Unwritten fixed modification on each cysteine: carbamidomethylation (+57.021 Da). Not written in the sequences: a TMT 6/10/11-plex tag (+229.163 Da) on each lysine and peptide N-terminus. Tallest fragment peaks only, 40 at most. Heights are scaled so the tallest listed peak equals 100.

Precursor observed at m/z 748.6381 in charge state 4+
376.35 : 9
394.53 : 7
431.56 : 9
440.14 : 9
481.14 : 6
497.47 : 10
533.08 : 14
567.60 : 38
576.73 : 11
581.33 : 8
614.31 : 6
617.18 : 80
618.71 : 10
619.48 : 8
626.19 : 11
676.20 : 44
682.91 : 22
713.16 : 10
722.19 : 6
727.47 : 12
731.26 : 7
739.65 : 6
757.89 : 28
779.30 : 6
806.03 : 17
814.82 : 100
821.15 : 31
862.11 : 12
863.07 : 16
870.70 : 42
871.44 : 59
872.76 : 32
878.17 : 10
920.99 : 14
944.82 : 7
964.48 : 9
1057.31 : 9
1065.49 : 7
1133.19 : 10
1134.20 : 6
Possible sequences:
* NFQCVDASVLNYDCDVQ[+0.9840]KK [moderate]
* NFQCVDASVLN[+0.9840]YDCDVQKK [very weak]
* N[+0.9840]FQCVDASVLNYDCDVQKK [very weak]
The site of the modification is ambiguous.
From protein: Disintegrin and metalloproteinase domain-containing protein 9 (ADAM9, Q13443)
Protein positions: 631-649
Measured neutral mass: 2990.523 Da
Assigned peaks under the best match:
* 431.56 = y3^2
* 481.14 = y4^2
* 618.71 = y6^2
* 676.20 = y7^2
* 757.89 = y8^2
* 814.82 = y9^2
* 871.44 = y10^2
* 581.33 = y10^3
* 920.99 = y11^2
* 614.31 = y11^3
* 964.48 = y12^2
* 1057.31 = y14^2
* 779.30 = b4
* 626.19 = b9^2
* 739.65 = b11^2
* 821.15 = b12^2
* 1065.49 = b16^2
* 1133.19 = b8-H2O
* 878.17 = b5 or b13^2
* 1134.20 = b8-H2O isotope

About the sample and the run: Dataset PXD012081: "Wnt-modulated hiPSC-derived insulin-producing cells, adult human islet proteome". The sample is from Homo sapiens. Conditions of this sample: run type: fraction series; material: hiPSC-derived pancreatic endocrine cells and adult pancreatic islets (mixed in TMT pool); extract: basic pH reversed-phase peptide fraction. The protease here was trypsin. The spectra come from Orbitrap Fusion, and fragmentation was by CID. Fragment m/z values are accurate only to about 0.5.